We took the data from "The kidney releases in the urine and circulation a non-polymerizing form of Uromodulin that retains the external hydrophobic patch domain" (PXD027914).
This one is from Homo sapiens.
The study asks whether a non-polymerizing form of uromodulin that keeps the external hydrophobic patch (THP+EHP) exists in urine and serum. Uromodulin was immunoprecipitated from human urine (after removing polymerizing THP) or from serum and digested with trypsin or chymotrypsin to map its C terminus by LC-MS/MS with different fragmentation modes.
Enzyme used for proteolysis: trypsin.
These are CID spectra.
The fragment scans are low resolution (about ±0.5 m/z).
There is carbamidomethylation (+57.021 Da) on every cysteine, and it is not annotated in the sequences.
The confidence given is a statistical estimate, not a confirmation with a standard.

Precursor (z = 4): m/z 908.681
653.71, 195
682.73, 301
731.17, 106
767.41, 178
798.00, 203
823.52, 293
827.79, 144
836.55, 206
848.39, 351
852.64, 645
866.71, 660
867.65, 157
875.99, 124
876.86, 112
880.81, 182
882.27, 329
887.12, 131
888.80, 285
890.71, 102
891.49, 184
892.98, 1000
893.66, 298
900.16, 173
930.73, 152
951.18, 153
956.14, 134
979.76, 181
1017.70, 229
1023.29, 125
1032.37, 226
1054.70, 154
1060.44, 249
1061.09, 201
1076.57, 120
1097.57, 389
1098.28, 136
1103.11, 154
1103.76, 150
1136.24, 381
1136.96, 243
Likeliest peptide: LLVQECM[Oxidation]VHDCADGKKPSSPPEELKFQCGQK, strong
Modifications: oxidation on M7
Theoretical neutral mass: 3630.6939 Da
Matched intensity: 21%
Cleavages seen: 5 of 30
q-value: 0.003
Species: Homo sapiens
Stretches of unproven order: V3-D13, G14-K15, P17-K25, F26-K31
Identified fragments: y6 = 767.41, y15²⁺ = 866.71, y16²⁺ = 930.73, y18²⁺ = 1023.29, y29³⁺ = 1136.24, b15²⁺ = 887.12, b16²⁺ = 951.18, y18³⁺ or y11²⁺ = 682.73